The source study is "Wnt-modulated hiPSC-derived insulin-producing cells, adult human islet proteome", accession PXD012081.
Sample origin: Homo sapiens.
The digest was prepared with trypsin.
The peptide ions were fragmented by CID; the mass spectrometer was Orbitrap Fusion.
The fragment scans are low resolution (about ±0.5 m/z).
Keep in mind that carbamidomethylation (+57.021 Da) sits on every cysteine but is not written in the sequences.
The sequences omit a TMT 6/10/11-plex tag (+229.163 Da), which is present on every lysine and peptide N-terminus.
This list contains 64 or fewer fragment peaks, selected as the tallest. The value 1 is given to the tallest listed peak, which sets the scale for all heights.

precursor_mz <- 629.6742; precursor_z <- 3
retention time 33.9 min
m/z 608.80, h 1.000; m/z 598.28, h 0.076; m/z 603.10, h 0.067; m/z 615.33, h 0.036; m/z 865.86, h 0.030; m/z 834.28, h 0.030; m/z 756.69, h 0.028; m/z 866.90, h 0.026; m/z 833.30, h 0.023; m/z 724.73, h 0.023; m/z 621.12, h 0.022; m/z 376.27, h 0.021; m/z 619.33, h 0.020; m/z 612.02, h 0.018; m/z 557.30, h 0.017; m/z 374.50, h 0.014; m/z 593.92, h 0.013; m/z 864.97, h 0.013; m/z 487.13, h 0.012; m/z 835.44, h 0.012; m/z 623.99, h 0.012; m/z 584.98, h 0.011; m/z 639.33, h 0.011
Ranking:
1) CKPQM(+15.99)NYDK	90%
Mass error: +0.5 ppm
Intensity explained: 68%
Cleavages seen: 1 of 8
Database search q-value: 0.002
Neutral mass: 1886.001 Da
Peak assignments:
ion	m/z
y1+	376.27
b6-H2O++ or b6-NH3++	608.80
b8++	756.69